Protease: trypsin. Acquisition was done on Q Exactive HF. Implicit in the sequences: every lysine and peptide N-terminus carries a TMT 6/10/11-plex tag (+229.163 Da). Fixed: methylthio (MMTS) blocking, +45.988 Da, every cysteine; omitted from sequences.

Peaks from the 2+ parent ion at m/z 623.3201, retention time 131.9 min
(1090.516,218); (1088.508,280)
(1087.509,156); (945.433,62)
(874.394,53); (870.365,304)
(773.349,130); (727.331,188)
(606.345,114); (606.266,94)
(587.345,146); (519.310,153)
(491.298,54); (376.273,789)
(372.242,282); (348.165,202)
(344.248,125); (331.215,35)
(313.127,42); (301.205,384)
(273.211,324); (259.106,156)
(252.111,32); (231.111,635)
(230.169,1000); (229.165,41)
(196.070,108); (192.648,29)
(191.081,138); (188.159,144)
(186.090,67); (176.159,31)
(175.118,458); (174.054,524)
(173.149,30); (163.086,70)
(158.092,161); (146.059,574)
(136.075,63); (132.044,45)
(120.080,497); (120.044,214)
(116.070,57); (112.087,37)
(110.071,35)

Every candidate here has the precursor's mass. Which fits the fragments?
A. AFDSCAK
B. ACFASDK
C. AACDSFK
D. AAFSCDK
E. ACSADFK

D.

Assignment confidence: 0.99
Ions assigned: 376.273 (y1) | 491.298 (y2) | 727.331 (y4) | 874.394 (y5) | 945.433 (y6) | 301.205 (b1) | 372.242 (b2) | 519.310 (b3) | 606.345 (b4) | 870.365 (b6) | 273.211 (a1) | 344.248 (a2) | 120.080 (imm. F) | 230.169 (whole tag)